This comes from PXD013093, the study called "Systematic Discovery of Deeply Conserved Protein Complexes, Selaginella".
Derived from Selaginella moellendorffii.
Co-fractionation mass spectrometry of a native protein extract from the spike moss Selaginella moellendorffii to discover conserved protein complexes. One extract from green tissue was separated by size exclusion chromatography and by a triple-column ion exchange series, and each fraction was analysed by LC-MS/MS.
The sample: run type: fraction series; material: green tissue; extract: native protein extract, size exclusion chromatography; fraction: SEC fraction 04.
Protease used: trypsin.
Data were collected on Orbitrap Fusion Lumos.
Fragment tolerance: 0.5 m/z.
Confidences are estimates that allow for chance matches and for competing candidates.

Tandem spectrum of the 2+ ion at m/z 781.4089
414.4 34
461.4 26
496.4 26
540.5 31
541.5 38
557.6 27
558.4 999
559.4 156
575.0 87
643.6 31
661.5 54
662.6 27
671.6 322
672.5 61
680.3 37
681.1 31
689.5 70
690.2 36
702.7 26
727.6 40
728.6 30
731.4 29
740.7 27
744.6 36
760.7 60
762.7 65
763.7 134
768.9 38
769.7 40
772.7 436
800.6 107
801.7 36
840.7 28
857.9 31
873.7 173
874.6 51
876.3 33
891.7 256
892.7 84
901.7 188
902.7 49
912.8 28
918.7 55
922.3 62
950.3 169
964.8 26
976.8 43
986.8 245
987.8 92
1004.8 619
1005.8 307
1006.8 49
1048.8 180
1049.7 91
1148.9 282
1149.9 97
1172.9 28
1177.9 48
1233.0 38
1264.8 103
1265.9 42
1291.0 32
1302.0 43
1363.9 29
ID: AILSEFTEIPAENK
Certainty: very high, 99%
Modifications: none; Calculated monoisotopic mass: 1560.8035 Da; Mass error: -0.2 ppm; Share of listed intensity explained: 75%; Order not shown by the fragments: A1-I2, N13-K14
Labelled peaks: y5 = 558.4, b9 = 1004.8, prec-H2O^2+ = 772.7, y6 = 671.6, b9 M+1 = 1005.8, b8 = 891.7, b9-H2O = 986.8, y8 = 901.7, y9 = 1048.8, b8-H2O = 873.7, y5 M+1 = 559.4, y7 = 800.6, y11 = 1264.8, b9-H2O M+1 = 987.8, y9 M+1 = 1049.7, b8 M+1 = 892.7, y12^2+ = 689.5, b7 = 762.7, y6 M+1 = 672.5, b6 = 661.5, b8-H2O M+1 = 874.6, y8 M+1 = 902.7, y10 = 1177.9, b12 = 1302.0, y11 M+1 = 1265.9, y5-NH3 = 541.5, b7-H2O = 744.6, y7 M+1 = 801.7, y5-H2O = 540.5, b6-H2O = 643.6, b11 = 1172.9, b6 M+1 = 662.6, y4 = 461.4, b5-H2O = 496.4